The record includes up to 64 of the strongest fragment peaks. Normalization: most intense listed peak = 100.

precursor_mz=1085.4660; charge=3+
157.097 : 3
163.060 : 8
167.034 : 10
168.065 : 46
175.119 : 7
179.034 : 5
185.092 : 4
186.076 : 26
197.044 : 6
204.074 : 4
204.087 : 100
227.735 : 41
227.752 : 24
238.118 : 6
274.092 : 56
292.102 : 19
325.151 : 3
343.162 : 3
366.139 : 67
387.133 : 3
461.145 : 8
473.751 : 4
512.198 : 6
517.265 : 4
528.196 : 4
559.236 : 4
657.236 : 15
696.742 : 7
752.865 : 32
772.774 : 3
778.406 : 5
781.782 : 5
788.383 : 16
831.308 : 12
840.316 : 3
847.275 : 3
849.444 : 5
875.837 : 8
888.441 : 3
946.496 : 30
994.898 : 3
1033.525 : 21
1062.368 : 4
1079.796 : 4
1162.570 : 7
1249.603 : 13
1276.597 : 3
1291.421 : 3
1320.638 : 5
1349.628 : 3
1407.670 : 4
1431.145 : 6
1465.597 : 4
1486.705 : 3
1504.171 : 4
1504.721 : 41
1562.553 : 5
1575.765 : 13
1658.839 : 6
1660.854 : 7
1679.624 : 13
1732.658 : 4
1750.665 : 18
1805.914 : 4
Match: GEGGC[Carbamidomethyl]PC[Carbamidomethyl]ESGAGGDTSTVAPSASESPAGSSSTLAR (prob. 90%)
Modifications: carbamidomethylation on C5 and carbamidomethylation on C7 | Molecular formula: C126H204N40O57S2 | Monoisotopic mass: 3253.3735 Da | Share of listed intensity explained: 35% | Backbone bonds with an ion: 16 of 34
Annotated peaks:
ion	m/z
y1	175.119
y8	778.406
y9	849.444
y10	946.496
y10²⁺	473.751
y11	1033.525
y11²⁺	517.265
y12	1162.570
y13	1249.603
y14	1320.638
y15	1407.670
y16	1504.721
y16²⁺	752.865
y17	1575.765
y17²⁺	788.383
y19²⁺	888.441
b5	461.145
b8	847.275
b11	1062.368
b14	1291.421
b18	1679.624
b19	1750.665
y16-H2O	1486.705
b17-H2O	1562.553
b19-H2O	1732.658
precursor-NH3³⁺	1079.796
int. PSAS	343.162
int. PC[Carbamidomethyl]E	387.133
int. PSASES	559.236

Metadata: Proteins were digested with trypsin. Fragmentation mode: HCD.